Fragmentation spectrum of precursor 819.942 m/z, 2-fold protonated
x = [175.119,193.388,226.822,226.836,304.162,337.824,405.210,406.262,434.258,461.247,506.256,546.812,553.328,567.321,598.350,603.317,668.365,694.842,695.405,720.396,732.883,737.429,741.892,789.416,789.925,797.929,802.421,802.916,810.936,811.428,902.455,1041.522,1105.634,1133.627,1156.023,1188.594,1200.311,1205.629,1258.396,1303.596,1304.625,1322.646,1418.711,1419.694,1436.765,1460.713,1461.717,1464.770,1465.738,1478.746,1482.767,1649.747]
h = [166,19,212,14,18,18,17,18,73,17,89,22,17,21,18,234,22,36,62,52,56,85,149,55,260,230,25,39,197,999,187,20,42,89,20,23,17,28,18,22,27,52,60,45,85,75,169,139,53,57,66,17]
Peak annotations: {"175.119": "y1 +R", "304.162": "y2 +E", "405.210": "y3 +T", "506.256": "y4 +T", "902.455": "y8", "1205.629": "y10 +FR", "603.317": "y10^2", "434.258": "b1 +[TMTpro]-E", "737.429": "b3 +FR", "1133.627": "b7", "567.321": "b7^2", "668.365": "b9^2 +TT", "1464.770": "b10 +E", "732.883": "b10^2", "1041.522": "y9-NH3", "1188.594": "y10-NH3", "720.396": "b3-NH3", "406.262": "a1", "553.328": "a2", "1105.634": "a7", "1436.765": "a10", "810.936": "precursor-H2O^2", "811.428": "precursor-NH3^2"}
Assignment: [TMTpro]-EFRPGIETTER
ID confidence: confident
Elemental formula: C65[13C]7H116N18[15N]2O23
Share of listed intensity explained: 59%
Backbone bonds with an ion: 6 of 10
Order taken from the database: F2-R3, P4-E7

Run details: Digestion was done with trypsin. Measurements were performed with Orbitrap Fusion Lumos as the instrument.